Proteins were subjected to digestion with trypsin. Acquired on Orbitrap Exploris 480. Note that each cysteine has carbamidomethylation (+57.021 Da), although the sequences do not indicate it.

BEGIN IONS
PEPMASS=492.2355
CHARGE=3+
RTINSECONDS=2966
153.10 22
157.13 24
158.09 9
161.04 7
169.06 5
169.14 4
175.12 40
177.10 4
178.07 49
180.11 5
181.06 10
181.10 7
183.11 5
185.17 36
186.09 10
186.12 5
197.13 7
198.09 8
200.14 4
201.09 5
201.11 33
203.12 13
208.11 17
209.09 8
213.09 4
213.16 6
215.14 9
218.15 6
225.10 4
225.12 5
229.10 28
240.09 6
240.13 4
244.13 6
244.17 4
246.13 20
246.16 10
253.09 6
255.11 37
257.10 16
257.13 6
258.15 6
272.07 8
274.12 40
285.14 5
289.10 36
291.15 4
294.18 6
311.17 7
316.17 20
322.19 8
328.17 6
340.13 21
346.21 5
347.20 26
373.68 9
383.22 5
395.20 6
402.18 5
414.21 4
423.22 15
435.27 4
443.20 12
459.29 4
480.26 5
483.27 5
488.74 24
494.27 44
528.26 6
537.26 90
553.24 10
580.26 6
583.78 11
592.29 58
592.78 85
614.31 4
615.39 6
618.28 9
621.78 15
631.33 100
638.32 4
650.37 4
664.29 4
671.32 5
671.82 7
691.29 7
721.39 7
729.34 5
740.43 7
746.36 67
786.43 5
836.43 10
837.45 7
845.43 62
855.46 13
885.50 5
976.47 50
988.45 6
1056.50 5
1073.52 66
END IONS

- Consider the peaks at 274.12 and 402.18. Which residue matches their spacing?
  Observed difference: 128.06. Matching residue: glutamine (Q). Residue mass: 128.06.

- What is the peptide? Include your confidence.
  LCQPMVDHFTAR
Probability: 99%

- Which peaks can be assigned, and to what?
  y1 at 175.12; y2 at 246.16; y3 at 347.20; y4 at 494.27; y5 at 631.33; y5(2+) at 316.17; y6 at 746.36; y6(2+) at 373.68; y7 at 845.43; y7(2+) at 423.22; y8 at 976.47; y8(2+) at 488.74; y9 at 1073.52; y9(2+) at 537.26; b2 at 274.12; b3 at 402.18; b6 at 729.34; y1-NH3 at 158.09; y5-NH3 at 614.31; y7-H2O(2+) at 414.21; y9-NH3 at 1056.50; y9-H2O(2+) at 528.26; y10-H2O(2+) at 592.29; y10-NH3(2+) at 592.78; a2 at 246.13; internal-PM-CO at 201.11; internal-DH-CO at 225.10; internal-PM at 229.10; internal-DH at 253.09; internal-HF at 285.14; internal-CQ at 289.10; internal-PMV at 328.17; internal-PMVD at 443.20; internal-PMVDH at 580.26

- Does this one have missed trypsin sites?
  No site was missed.

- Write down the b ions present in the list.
  b2, b3 and b6.